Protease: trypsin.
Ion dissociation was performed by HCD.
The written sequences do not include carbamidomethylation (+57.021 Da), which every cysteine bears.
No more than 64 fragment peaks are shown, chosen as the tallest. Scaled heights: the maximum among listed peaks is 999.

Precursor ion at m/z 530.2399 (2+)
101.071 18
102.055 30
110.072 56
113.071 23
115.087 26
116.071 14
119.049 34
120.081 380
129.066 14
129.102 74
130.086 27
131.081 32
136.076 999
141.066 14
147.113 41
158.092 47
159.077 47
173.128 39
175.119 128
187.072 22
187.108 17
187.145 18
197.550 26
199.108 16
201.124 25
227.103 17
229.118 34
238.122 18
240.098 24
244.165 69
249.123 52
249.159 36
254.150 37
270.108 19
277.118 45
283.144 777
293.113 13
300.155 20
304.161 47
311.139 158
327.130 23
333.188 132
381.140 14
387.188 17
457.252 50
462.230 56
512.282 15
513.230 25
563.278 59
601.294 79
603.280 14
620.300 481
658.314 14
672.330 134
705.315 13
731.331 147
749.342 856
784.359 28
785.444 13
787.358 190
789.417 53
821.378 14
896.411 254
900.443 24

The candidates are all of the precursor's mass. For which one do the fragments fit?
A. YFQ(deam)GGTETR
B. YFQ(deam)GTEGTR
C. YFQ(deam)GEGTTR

Best fit: B

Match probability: 99%
Identified fragments: 136.08: Y immonium | 749.34: y7 | 283.14: a2 | 620.30: y6 | 120.08: F immonium | 896.41: y8 | 311.14: b2 | 731.33: y7-H2O | 333.19: y3 | 175.12: y1 | 563.28: y5 | 462.23: y4 | 249.12: int FQ(deam)-CO | 159.08: int GT | 158.09: y1-NH3 | 277.12: int FQ(deam) | 131.08: int GT-CO | 102.06: E immonium | 187.07: int Q(deam)G | 141.07: int GT-H2O